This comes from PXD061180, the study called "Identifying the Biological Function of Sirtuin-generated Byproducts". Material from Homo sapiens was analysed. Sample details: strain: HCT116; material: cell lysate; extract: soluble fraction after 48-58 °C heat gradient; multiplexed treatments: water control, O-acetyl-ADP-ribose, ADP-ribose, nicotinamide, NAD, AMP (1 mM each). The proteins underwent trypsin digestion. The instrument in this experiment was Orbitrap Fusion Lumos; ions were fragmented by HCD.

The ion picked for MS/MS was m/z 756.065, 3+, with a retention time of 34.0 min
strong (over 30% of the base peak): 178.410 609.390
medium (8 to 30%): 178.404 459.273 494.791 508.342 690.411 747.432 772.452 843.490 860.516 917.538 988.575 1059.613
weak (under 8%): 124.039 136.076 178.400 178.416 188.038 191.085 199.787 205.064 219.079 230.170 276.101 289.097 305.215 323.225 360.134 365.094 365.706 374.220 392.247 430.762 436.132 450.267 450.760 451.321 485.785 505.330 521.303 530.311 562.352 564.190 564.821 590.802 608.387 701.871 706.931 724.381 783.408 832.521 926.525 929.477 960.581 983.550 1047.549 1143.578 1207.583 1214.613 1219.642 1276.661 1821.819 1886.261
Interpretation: [+304.2071]-SLGQGLGAAC[+57.0215]GM[+15.9949]AYTGK[+304.2071] 99%
Modifications: a TMTpro tag on the N-terminus, carbamidomethylation on C10, oxidation on M12 and a TMTpro tag on K17; Calculated monoisotopic mass: 2265.1743 Da; Backbone bonds with an ion: 16 of 16; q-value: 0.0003; Protein: Transketolase (TKT, P29401); Position in protein: 124-140
Fragment matches:
609.390: y3
772.452: y4
508.342: y2
988.575: b8
747.432: b5
1059.613: b9
860.516: b6
690.411: b4
843.490: y5
917.538: b7
365.094: int C[+57.0215]GM[+15.9949]
436.132: int AC[+57.0215]GM[+15.9949]
451.321: y1
960.581: a8
1047.549: y7
983.550: y7-CH4SO
505.330: b2
562.352: b3
832.521: a6
392.247: b1
1219.642: b10
305.215: tag ion
136.076: immonium Y
1276.661: b11
1207.583: y8
1143.578: y8-CH4SO
276.101: int GM[+15.9949]A
1214.613: y9-CH4SO
926.525: y6-CH4SO
289.097: int AC[+57.0215]G
191.085: int M[+15.9949]A-CO
360.134: int GAAC[+57.0215]
205.064: int GM[+15.9949]
219.079: int M[+15.9949]A